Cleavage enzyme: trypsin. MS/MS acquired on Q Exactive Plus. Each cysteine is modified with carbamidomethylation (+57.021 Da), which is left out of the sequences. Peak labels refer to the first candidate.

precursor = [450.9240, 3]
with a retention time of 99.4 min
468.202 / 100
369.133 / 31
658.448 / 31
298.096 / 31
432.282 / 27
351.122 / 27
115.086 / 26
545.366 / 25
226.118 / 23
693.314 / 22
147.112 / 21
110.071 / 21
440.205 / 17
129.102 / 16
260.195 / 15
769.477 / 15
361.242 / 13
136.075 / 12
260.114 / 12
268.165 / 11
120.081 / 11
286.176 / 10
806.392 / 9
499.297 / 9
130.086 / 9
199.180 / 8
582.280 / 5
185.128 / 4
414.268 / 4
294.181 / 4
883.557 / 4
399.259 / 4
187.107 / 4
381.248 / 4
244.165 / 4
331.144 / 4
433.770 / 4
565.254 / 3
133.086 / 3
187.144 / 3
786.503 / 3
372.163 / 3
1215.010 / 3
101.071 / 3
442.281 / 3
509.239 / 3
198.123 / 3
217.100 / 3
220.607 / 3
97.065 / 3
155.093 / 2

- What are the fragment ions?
  - y1 +K, 147.112
- y2 +L, 260.195
- y3 +T, 361.242
- y4 +A, 432.282
- y5 +I, 545.366
- y6 +L, 658.448
- y7 +Q, 786.503
- y8 +P, 883.557
- y8++, 442.281
- b2 +HC, 298.096
- b3 +A, 369.133
- b4 +V, 468.202
- b5 +P, 565.254
- b6 +Q, 693.314
- b7 +L, 806.392
- y1-H2O, 129.102
- y1-NH3, 130.086
- y4-H2O, 414.268
- y7-NH3, 769.477
- y8-NH3++, 433.770
- b3-H2O, 351.122
- a4, 440.205
- int. IA, 185.128
- int. PQ-CO, 198.123
- int. PQ, 226.118
- int. AVP, 268.165
- int. IAT, 286.176
- int. CAV, 331.144
- int. LIAT, 399.259
- imm(Q), 101.071
- imm(H), 110.071

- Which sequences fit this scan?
  1) HCAVPQLIATLK	almost certain, 99%

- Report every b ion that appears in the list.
  b2, b3, b4, b5, b6 and b7.